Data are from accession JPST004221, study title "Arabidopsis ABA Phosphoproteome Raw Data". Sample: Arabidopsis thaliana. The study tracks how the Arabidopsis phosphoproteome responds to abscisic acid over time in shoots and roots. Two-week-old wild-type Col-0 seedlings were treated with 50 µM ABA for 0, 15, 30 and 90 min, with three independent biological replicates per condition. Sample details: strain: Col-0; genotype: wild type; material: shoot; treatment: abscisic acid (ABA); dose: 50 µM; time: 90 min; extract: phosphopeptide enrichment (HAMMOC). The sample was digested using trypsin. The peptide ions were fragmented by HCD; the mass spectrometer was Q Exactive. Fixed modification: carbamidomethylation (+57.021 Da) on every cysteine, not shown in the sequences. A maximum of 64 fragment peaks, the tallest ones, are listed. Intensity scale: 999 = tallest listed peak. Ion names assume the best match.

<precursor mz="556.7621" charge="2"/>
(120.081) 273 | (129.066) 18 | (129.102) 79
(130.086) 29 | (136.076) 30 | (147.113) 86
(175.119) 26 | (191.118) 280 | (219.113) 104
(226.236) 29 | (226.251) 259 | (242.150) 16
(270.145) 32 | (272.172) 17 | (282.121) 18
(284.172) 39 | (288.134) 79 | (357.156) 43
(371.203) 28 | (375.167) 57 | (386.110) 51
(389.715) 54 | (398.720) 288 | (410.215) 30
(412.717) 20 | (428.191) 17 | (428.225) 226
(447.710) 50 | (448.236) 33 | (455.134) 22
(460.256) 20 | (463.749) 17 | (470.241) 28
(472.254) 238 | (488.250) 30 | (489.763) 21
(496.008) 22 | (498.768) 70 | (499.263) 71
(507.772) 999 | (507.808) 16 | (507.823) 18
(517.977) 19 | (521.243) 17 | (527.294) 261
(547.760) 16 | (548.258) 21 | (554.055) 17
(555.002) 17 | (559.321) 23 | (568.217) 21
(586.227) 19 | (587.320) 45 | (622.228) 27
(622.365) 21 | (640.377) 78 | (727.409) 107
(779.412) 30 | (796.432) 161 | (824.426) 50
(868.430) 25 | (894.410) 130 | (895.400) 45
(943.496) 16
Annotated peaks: 147.113 is y1+; 284.172 is y2+; 371.203 is y3+; 428.225 is y4+; 527.294 is y5+; 640.377 is y6+; 727.409 is y7+; 894.410 is y8+; 447.710 is y8++; 521.243 is y9++; 219.113 is b2+; 386.110 is b3+; 586.227 is b5+; 129.102 is y1-H2O+; 130.086 is y1-NH3+; 410.215 is y4-H2O+; 622.365 is y6-H2O+; 796.432 is y8-H3PO4+; 398.720 is y8-H3PO4++; 943.496 is y9-H3PO4+; 472.254 is y9-H3PO4++; 288.134 is b3-H3PO4+; 375.167 is b4-H3PO4+; 455.134 is b4-H2O+; 488.250 is b5-H3PO4+; 568.217 is b5-H2O+; 587.320 is b6-H3PO4+; 868.430 is b9-H3PO4+; 191.118 is a2+; 507.772 is parent-H3PO4++; 547.760 is parent-H2O++; 282.121 is int(GSH); 120.081 is immonium F; 548.258 is parent-H2O++ M+1
Peptide matches:
1. AFS[+79.9663]SIVGSHK, 99%
Modifications: phosphorylation on S3
Calculated monoisotopic mass: 1111.5063 Da
Matched intensity: 78%
Precursor neutral mass: 1111.510 Da
Residues the ladder does not order: none